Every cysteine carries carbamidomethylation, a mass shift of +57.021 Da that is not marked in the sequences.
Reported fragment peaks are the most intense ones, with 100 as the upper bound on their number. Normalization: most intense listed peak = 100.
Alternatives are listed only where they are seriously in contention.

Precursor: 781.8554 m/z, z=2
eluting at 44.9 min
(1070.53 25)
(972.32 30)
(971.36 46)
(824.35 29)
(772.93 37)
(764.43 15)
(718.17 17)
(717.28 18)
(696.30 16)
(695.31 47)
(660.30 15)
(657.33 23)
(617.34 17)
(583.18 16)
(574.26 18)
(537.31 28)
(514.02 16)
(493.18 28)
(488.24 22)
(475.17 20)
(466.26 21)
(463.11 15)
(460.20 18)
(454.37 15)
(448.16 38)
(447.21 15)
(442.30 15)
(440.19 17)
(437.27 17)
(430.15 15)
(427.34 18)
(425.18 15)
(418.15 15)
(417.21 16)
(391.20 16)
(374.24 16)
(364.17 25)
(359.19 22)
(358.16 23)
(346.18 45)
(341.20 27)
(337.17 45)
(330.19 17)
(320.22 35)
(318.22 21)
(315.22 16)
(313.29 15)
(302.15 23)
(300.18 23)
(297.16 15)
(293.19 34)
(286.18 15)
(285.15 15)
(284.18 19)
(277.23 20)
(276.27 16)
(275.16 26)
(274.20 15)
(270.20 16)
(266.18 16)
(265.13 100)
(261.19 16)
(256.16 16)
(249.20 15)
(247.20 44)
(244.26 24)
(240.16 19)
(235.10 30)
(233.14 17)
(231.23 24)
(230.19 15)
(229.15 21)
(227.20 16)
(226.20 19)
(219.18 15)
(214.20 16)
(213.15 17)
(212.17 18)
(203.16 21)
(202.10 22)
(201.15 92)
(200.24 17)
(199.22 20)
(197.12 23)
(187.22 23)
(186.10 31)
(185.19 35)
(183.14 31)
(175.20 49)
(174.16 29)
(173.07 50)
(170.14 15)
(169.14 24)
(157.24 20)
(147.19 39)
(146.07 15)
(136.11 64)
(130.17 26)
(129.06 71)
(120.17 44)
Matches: {"EYAEVFEGTAEW[Trp->Kynurenin]K": 0.90}
Formula: C71H99N15O25
Calculated monoisotopic mass: 1561.6937 Da
Error: +1.7 ppm
Matched intensity: 34%
Cleavages seen: 11 of 12
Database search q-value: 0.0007
Source protein: Aconitate hydratase A (acnA, P25516)
Location: 609-621
Species: Escherichia coli
Residues whose order the peaks leave open: G8-T9
Matched peaks:
ion	m/z
F immonium	120.17
y1-H2O	129.06
Y immonium	136.11
y1	147.19
a2	265.13
b2-H2O	275.16
b2	293.19
y2	337.17
b3-H2O	346.18
b3	364.17
y3	466.26
b4-H2O	475.17
b4	493.18
y4	537.31
b5-H2O	574.26
y6	695.31
y6 M+1	696.30
y12^2	717.28
prec-H2O^2	772.93
y7	824.35
y8	971.36
y8 M+1	972.32
y9	1070.53

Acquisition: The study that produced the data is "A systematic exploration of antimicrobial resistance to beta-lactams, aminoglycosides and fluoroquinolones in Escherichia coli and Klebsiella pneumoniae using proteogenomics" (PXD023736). Organism of origin: Escherichia coli. The sample: material: cell pellet; medium: Mueller-Hinton II broth; time: overnight culture. Protein cleavage by trypsin. MS/MS on Orbitrap Fusion Lumos, fragmentation by HCD. Fragment tolerance: 0.5 m/z.